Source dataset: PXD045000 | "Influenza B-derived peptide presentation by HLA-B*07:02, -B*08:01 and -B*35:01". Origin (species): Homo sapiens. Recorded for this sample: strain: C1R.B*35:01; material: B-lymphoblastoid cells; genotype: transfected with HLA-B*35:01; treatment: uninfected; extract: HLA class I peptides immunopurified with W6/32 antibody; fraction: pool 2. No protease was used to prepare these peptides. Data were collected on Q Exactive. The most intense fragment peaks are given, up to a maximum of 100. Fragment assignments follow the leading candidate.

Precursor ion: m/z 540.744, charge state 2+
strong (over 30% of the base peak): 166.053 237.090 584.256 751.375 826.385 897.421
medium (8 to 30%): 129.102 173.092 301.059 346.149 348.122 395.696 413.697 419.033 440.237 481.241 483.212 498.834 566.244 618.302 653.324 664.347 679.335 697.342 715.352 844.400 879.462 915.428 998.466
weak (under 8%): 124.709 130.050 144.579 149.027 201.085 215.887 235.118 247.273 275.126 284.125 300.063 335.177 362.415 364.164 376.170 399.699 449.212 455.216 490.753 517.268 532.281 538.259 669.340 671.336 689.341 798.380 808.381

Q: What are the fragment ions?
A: 166.053 (y1 +M[Oxidation]), 237.090 (y2 +A), 364.164 (b3 +EPH), 715.352 (b6 +HTL), 844.400 (b7 +E), 915.428 (b8 +A), 173.092 (y2-CH4SO), 348.122 (y3-H2O), 653.324 (y6-CH4SO), 346.149 (b3-H2O), 483.212 (b4-H2O), 584.256 (b5-H2O), 697.342 (b6-H2O), 826.385 (b7-H2O), 413.697 (b7-H2O++), 897.421 (b8-H2O), 449.212 (b8-H2O++), 201.085 (int(EA)), 235.118 (int(PH)), 275.126 (int(HH)), 376.170 (int(HHT)), 481.241 (int(HTLE))

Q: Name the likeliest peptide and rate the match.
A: EPHHTLEAM[Oxidation]
Estimated probability: 0.98
Other contenders: none in contention

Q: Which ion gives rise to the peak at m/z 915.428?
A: At m/z 915.428 the ion is b8, which denotes the first 8 residues (EPHHTLEA), charge 1+.